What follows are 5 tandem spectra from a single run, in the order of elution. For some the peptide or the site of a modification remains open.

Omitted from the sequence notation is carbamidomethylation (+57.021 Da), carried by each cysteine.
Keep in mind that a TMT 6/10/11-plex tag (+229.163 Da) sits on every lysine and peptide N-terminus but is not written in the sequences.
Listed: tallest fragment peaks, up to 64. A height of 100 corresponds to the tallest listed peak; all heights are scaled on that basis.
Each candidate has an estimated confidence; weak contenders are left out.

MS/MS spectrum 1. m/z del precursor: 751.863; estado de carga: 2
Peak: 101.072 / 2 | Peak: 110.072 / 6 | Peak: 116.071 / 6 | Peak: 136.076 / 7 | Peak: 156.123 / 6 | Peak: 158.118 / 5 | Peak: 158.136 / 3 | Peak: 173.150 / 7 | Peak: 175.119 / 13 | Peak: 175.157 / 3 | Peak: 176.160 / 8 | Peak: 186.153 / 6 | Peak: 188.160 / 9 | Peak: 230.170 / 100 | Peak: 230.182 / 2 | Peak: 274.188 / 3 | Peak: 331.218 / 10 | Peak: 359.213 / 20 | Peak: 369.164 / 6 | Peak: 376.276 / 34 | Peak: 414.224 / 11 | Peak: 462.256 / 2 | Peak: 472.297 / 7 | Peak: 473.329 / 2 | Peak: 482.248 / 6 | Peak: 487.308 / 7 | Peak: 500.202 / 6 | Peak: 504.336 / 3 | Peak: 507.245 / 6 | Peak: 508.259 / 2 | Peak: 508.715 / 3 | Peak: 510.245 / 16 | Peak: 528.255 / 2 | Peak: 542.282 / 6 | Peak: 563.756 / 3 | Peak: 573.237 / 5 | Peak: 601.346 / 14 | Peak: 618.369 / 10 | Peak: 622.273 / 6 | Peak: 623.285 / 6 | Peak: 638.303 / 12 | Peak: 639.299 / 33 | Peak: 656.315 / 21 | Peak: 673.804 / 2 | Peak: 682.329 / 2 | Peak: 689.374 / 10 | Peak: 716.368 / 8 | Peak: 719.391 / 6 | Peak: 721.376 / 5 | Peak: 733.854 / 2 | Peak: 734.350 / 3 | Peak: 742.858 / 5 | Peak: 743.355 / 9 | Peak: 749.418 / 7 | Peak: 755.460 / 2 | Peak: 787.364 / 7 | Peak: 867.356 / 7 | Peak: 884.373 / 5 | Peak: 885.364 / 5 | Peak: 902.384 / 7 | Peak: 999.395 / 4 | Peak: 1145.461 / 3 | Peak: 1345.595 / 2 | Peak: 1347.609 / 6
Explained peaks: y1 +K 376.276, y2 +Q 504.336, y3 +N 618.369, y4 +M 749.418, y5 +D(+37.95) 902.384, b1 +E 359.213, b2 +L 472.297, b3 +E 601.346, b5 +D(+37.95)M 885.364, b6 +N 999.395, y2-NH3 487.308, y5-H2O 884.373, y7-H2O^2 563.756, b5-H2O 867.356, a1 331.218, precursor-H2O^2 742.858, precursor-NH3^2 743.355, imm. Q 101.072, whole tag 230.170
Suggested sequence: ELEDMNQK with a calcium ion in place of two protons (+37.947 Da); the site is not settled (confidence 90%)

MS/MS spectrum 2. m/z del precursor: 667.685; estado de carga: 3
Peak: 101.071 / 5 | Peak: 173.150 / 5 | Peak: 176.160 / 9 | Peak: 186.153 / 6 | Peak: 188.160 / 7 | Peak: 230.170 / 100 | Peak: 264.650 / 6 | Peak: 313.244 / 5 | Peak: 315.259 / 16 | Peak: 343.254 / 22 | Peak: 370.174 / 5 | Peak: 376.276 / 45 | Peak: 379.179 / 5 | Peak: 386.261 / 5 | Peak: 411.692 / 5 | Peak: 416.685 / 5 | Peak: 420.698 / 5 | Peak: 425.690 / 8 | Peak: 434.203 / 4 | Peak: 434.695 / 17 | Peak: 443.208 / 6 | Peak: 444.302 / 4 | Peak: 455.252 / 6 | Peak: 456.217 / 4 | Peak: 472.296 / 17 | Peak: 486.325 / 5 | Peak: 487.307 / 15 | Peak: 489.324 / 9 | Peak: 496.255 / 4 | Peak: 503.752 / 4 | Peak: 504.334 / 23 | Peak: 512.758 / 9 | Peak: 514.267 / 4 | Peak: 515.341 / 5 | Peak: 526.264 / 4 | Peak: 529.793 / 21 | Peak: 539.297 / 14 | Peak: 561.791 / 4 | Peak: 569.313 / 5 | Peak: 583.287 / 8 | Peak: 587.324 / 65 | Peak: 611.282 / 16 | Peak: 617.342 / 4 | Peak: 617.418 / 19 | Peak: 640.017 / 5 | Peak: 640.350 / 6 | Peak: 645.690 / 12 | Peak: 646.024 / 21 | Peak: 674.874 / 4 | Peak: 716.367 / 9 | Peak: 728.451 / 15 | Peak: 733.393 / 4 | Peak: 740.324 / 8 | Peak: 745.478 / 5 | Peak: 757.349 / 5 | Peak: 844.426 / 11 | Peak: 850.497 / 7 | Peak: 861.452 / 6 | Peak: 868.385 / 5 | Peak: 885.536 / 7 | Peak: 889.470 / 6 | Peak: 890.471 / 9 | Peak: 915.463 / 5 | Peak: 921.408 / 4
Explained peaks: y1 +K 376.276, y2 +Q 504.334, y3 +L 617.418, y4 +Q 745.478, b1 +I 343.254, b2 +E 472.296, b3 +D 587.324, b4 +E(+23.96) 740.324, b5 +Q 868.385, y2-H2O 486.325, y2-NH3 487.307, y4-NH3 728.451, y6-CH4SO 885.536, b3-H2O 569.313, b6-H2O 921.408, a1 315.259, a2 444.302, imm. Q 101.071, whole tag 230.170
Suggested sequence: IEDEQALGM(+15.99)QLQK with an aluminium ion in place of three protons (+23.958 Da) (unlocalised) (confidence 90%)

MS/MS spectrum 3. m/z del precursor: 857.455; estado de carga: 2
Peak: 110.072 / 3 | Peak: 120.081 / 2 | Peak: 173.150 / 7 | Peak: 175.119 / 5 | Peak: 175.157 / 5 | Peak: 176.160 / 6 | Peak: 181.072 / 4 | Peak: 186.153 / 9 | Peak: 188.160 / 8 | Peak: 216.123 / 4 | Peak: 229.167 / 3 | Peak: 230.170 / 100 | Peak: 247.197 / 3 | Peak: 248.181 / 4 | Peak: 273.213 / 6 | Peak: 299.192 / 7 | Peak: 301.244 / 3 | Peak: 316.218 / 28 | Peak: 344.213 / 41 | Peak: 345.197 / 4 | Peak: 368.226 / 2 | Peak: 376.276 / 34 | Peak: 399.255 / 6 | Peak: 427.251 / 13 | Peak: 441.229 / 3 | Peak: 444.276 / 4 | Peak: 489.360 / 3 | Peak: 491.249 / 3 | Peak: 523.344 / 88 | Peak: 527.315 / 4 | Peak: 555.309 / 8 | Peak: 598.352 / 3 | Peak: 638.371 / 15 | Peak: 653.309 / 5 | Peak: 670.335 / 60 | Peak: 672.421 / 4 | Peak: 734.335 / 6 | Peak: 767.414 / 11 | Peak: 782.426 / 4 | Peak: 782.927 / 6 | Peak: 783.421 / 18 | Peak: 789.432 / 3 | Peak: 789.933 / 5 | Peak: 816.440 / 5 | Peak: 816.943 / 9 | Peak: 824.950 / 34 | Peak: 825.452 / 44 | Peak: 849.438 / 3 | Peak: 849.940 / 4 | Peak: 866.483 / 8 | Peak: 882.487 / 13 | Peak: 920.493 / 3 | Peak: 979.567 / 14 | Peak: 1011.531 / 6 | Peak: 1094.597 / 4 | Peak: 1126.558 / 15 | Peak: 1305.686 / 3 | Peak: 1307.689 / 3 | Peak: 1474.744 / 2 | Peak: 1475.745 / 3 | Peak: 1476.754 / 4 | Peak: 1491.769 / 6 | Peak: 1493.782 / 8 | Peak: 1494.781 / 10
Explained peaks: y1 +K 376.276, y2 +F 523.344, y3 +D 638.371, y4 +E 767.414, y5 +V 866.483, y6 +L 979.567, y7 +D 1094.597, b1 +N 344.213, b2 +M(+15.99) 491.249, b4 +QD 734.335, y9-CH4SO 1305.686, b2-CH4SO 427.251, b3-CH4SO 555.309, b4-CH4SO 670.335, b5-CH4SO 783.421, b6-CH4SO 882.487, b7-CH4SO 1011.531, b8-CH4SO 1126.558, a1 316.218, precursor-CH4SO^2 824.950, imm. F 120.081, whole tag 230.170, precursor-CH4SO^2 13C 825.452
Suggested sequence: NM(+15.99)QDLVEDFK picked at isotope +1 (confidence 90%)
PTMs: oxidation on M2; Order not shown by the fragments: none

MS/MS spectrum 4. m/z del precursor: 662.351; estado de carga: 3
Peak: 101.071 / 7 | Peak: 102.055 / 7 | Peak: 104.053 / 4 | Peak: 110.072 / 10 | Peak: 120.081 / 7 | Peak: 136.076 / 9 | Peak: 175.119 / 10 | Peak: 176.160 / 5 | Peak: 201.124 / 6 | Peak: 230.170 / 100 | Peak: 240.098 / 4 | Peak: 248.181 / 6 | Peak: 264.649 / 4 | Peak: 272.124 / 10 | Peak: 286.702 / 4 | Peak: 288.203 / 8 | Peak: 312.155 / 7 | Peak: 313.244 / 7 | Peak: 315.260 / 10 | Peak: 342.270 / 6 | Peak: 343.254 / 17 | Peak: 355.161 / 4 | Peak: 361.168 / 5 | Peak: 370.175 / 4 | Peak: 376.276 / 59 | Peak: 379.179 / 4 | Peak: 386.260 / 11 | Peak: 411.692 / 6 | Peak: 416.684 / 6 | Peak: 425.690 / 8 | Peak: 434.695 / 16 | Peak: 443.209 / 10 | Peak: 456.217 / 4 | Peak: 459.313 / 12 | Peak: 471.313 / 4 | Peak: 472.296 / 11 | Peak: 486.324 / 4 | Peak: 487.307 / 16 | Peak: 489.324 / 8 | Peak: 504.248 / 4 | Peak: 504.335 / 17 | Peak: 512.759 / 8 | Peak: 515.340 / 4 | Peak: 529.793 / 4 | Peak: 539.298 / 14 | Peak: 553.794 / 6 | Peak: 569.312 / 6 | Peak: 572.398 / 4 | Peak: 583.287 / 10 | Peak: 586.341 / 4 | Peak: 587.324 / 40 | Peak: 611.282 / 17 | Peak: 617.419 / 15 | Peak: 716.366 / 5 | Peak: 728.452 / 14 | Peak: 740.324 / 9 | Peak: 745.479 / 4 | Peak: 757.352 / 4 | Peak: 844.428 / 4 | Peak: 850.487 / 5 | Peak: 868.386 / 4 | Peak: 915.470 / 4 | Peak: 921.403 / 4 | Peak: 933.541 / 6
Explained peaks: y1 +K 376.276, y2 +Q 504.335, y3 +L 617.419, y4 +Q 745.479, y6 +GM 933.541, b1 +I 343.254, b2 +E 472.296, b3 +D(+23.96) 611.282, b4 +E 740.324, b5 +Q 868.386, y2-H2O 486.324, y2-NH3 487.307, y4-NH3 728.452, b6-H2O 921.403, a1 315.260, a3 583.287, imm. Q 101.071, imm. E 102.055, imm. M 104.053, whole tag 230.170
Suggested sequence: IEDEQALGMQLQK + an aluminium ion in place of three protons (+23.958 Da) (site open) (confidence 90%)

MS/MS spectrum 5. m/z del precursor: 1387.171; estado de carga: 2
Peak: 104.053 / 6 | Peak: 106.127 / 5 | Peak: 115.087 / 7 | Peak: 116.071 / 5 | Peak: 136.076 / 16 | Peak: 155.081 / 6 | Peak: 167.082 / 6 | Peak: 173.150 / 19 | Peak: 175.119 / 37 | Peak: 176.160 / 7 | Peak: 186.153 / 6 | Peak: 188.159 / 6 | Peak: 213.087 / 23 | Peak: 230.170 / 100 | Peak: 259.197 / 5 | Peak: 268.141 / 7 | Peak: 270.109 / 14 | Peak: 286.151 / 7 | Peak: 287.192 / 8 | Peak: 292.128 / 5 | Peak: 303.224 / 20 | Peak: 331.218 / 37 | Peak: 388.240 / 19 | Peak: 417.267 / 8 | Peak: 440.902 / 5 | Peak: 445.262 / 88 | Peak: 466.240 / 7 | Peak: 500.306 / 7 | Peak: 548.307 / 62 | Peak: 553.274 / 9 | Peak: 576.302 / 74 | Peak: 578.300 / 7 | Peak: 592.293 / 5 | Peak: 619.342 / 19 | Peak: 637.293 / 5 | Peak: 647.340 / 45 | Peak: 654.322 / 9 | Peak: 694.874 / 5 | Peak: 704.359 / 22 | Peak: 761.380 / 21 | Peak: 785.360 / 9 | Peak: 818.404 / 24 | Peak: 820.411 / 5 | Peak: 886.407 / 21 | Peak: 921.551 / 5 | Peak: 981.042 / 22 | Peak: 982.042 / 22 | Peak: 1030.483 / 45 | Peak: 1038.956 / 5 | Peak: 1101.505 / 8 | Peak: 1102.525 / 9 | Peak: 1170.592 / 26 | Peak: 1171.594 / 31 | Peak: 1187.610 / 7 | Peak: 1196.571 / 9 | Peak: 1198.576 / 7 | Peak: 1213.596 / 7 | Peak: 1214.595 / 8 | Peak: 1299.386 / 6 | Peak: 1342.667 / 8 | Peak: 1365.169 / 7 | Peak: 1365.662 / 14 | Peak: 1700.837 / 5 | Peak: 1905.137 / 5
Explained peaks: y1 +R 175.119, y3 +YQ 466.240, y4 +S 553.274, y5 +T 654.322, y6 +M 785.360, y7 +T 886.407, b1 +T 331.218, b2 +G 388.240, b3 +G 445.262, b4 +M 576.302, b5 +A 647.340, b6 +G 704.359, b7 +G 761.380, b8 +G 818.404, b10 +PD 1030.483, b12 +AL 1214.595, b13 +Q 1342.667, y2-NH3 286.151, y5-NH3 637.293, a1 303.224, a3 417.267, a4 548.307, a5 619.342, internal GP 155.081, internal PD 213.087, internal GPD 270.109, internal YQ 292.128, imm. M 104.053, imm. Y 136.076, whole tag 230.170
Suggested sequence: TGGMAGGGPDALQTDGLRTMTSYQR picked at isotope +3 (confidence 45%); or TGGMAGGGPDALQ(+0.98)TDGLRTMTSYQR picked at isotope +2 (confidence 45%)
Deamidation and a 13C precursor both add about 1 Da.

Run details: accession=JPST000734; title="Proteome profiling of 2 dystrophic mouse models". Sample organism: Mus musculus. Recorded for this sample: strain: C57BL/6 background; material: tibialis anterior muscle; health: mixed: healthy and Duchenne muscular dystrophy models; time: 80 weeks of age; multiplexed genotypes: wild type, mdx, mdx52 (3 mice each); fraction: IEF fraction 24. Proteins were digested with trypsin. The peptide ions were fragmented by HCD; the mass spectrometer was Q Exactive.